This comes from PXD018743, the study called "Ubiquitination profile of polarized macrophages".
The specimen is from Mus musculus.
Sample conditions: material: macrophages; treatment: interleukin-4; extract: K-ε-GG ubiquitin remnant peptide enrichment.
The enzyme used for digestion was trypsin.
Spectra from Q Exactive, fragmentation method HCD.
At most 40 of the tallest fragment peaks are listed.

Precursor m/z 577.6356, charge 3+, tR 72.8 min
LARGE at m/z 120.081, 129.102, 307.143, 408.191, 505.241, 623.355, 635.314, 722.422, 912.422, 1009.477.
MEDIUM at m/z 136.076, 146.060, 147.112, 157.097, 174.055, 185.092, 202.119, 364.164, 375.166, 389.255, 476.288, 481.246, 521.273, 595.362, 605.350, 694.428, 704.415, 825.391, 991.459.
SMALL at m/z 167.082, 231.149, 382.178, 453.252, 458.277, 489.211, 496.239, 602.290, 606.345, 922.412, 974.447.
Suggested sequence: KLFSFVPSW(kyn)NLTC(cam)K
Reliability: probable
Chemical formula: C81H123N19O21S
Monoisotopic mass: 1729.8862 Da
Explained intensity: 90%
Bond coverage: 11 of 13
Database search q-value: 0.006
Stretches of unproven order: K1-F3
Peak assignments:
b5	623.355
b6	722.422
y8	1009.477
y8++	505.241
y3	408.191
imm. F	120.081
y5	635.314
y7	912.422
y2	307.143
y1-H2O	129.102
b5-H2O	605.350
y4	521.273
int. PS-CO	157.097
a6	694.428
int. PSW(kyn)	375.166
a5	595.362
int. PS	185.092
y6	825.391
y1	147.112
b6-H2O	704.415
y8-H2O	991.459
int. FSF-H2O	364.164
b4	476.288
int. FSFV	481.246
b3	389.255
b4-H2O	458.277
int. FSF	382.178
int. PSW(kyn)NL	602.290
y8-H2O++	496.239
int. PSW(kyn)N	489.211
int. PS-H2O	167.082